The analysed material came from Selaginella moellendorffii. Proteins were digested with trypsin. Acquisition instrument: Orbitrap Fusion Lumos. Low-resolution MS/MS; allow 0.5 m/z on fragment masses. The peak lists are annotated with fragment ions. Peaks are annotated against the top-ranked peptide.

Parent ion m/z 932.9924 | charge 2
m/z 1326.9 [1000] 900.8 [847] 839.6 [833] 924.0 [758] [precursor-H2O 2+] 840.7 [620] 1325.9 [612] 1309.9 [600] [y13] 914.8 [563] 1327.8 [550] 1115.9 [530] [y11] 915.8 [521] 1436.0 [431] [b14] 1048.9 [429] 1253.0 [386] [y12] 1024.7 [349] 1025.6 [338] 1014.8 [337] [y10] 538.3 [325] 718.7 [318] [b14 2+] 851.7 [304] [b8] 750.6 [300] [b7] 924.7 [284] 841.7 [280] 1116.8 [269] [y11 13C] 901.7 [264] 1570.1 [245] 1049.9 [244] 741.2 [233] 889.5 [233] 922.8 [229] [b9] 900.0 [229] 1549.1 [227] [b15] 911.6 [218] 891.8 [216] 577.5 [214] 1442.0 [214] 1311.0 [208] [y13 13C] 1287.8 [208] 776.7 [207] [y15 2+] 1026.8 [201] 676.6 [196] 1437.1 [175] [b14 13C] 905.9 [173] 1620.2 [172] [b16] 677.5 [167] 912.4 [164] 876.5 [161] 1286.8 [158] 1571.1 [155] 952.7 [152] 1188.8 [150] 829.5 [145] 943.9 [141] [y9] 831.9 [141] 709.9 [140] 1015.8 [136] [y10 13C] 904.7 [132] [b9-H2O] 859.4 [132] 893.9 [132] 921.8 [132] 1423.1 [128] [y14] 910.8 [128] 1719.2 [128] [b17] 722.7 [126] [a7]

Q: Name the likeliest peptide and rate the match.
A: LAEELGHTANNGLDIAVK (0.99)

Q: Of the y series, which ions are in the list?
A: y9, y10, y11, y12, y13, y14 and y15.